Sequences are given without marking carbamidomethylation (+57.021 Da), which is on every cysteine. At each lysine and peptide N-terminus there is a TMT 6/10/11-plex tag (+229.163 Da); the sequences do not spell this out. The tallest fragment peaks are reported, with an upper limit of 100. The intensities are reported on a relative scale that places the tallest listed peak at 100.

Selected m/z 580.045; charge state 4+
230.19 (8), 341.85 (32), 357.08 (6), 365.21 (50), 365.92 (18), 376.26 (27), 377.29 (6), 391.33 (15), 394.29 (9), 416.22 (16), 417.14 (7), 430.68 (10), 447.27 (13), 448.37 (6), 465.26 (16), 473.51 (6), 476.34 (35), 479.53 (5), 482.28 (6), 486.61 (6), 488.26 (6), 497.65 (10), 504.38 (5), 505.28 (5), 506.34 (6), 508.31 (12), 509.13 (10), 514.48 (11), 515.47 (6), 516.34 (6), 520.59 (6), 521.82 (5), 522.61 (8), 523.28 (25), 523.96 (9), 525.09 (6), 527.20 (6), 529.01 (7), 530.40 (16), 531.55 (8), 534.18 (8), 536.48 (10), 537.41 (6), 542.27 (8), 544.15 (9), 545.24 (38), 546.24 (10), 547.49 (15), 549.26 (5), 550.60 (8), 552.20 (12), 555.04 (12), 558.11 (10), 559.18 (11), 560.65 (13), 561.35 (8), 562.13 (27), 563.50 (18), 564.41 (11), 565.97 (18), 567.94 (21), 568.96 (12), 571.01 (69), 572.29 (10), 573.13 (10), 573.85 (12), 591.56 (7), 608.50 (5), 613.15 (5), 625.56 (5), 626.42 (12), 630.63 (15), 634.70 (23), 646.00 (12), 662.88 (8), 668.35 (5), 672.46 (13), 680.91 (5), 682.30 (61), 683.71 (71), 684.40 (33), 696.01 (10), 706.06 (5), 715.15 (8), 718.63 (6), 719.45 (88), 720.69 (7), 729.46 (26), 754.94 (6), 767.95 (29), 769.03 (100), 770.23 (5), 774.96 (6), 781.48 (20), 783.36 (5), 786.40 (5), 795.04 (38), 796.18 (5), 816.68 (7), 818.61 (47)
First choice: DRLDMPYMDAVVHEIQR (prob. 0.99)
Mods: only the fixed ones; Formula: C97[13C]4H162N27[15N]O30S2; Monoisotopic mass: 2316.1558 Da; Backbone bonds with an ion: 10 of 16; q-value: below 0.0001; Organism: Rattus norvegicus; Precursor neutral mass: 2316.151 Da
Annotated peaks: y5++ at 341.85, b4++ at 365.21, y3 at 416.22, b5++ at 430.68, y8++ at 476.34, y4 at 545.24, y4 13C at 546.24, b8++ at 626.42, y11++ at 680.91, y5 at 682.30, b9++ at 683.71, b10++ at 719.45, y12++ or b4 at 729.46, b11++ at 769.03, y6 at 781.48, y13++ at 795.04, b12++ at 818.61

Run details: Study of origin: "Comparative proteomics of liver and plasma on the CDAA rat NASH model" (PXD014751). The sample was taken from Rattus norvegicus. Digestion protease: trypsin. MS instrument: Orbitrap Fusion Lumos | fragmentation: CID. Fragment m/z values are accurate only to about 0.5.